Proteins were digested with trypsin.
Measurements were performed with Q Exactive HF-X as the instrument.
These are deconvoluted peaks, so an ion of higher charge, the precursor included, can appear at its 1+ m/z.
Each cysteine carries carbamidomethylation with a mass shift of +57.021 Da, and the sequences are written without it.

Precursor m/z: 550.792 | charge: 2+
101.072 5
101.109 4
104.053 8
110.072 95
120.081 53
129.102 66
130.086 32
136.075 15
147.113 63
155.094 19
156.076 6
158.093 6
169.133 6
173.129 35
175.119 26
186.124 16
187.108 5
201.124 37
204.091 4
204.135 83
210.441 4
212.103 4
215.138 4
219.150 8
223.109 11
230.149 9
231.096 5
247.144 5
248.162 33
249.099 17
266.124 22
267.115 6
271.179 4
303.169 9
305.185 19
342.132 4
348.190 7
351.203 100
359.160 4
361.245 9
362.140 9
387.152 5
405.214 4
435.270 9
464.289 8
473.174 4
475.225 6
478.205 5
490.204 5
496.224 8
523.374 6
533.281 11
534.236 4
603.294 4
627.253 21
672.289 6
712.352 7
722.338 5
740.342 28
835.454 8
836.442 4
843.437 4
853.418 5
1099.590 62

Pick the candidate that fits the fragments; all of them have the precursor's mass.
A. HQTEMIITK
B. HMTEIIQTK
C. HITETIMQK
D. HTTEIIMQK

Best fit: A

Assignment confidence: 0.99
Interpreted peaks: [(110.072, "imm H"), (129.102, "y1-H2O"), (147.113, "y1"), (248.162, "y2"), (130.086, "y1-NH3"), (740.342, "b6"), (266.124, "b2"), (627.253, "b5"), (249.099, "b2-NH3"), (362.140, "int(TEM)"), (230.149, "y2-H2O"), (361.245, "y3"), (835.454, "y7"), (104.053, "imm M"), (496.224, "b4"), (475.225, "int(TEMI)"), (101.072, "imm Q"), (722.338, "b6-H2O"), (478.205, "b4-H2O"), (853.418, "b7"), (101.109, "imm K")]